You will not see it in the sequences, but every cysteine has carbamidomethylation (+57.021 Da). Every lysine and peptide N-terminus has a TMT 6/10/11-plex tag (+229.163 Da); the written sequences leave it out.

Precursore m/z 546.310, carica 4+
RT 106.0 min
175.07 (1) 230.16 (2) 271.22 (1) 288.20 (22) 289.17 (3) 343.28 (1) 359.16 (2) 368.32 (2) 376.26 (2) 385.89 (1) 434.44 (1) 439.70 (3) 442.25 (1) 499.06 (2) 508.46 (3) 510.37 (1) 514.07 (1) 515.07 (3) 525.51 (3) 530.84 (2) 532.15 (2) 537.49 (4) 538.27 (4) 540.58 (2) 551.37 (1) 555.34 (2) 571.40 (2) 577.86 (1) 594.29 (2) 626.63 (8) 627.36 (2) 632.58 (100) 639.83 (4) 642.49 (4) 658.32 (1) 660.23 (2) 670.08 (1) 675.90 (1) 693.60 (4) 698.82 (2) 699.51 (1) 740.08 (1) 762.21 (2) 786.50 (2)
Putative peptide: LVESQLEKHQEDLR, 99%
PTMs: only the fixed ones | Calculated mass: 2181.2159 Da | Intensity explained: 63% | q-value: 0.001 | Protein match: Asialoglycoprotein receptor 1 (Asgr1, P02706) | Precursor neutral mass: 2181.211 Da | Order taken from the database: L1-E3, S4-L6, E7-K8, Q10-D12, L13-R14
Peaks accounted for: y2 (288.20), b3 (571.40), b12^3 (632.58), y8^2 (642.49), b8^2 (693.60), b9^2 (762.21)

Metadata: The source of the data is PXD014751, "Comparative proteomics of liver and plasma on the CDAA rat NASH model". Sample: Rattus norvegicus. Experimental condition: strain: Han Wistar (RjHan:WI); time: 12 weeks on diet; diet: CDAA and CSAA animals mixed in one TMT plex. The sample was digested using trypsin. Measured on Orbitrap Fusion Lumos (CID). The fragment scans are low resolution (about ±0.5 m/z).